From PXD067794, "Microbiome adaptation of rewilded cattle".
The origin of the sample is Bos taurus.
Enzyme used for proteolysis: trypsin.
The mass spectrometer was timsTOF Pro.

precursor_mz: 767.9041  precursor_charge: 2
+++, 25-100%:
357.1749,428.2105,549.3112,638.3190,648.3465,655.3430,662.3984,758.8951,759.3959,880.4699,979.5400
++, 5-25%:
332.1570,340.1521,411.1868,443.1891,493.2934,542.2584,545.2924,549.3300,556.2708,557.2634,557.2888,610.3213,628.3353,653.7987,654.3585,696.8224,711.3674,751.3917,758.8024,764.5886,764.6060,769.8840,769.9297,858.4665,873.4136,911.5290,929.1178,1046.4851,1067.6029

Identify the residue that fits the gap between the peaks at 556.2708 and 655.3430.
The match is valine (V): gap 99.0722, residue mass 99.0684.

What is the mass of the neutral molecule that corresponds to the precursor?
First m/z − 1.00728, then × 2: 1533.794 Da.

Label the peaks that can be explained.
880.4699 (y7), 662.3984 (y6), 549.3112 (y5), 759.3959 (precursor-NH3++), 655.3430 (b6), 758.8951 (precursor-H2O++), 428.2105 (b4), 979.5400 (y8), 638.3190 (b6-NH3), 357.1749 (b3), 556.2708 (b5), 873.4136 (b7), 443.1891 (int NEAQ), 411.1868 (b4-NH3), 340.1521 (b3-NH3), 711.3674 (y12++)

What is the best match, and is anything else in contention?
1) INEAQVW(+31.99)IGGFIR (90%)

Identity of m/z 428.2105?
The identity of the m/z 428.2105 peak is b4: the first 4 residues (INEA), charge 1+.

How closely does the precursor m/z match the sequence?
m/z calculated: 767.9043. Resulting error: -0.2 ppm.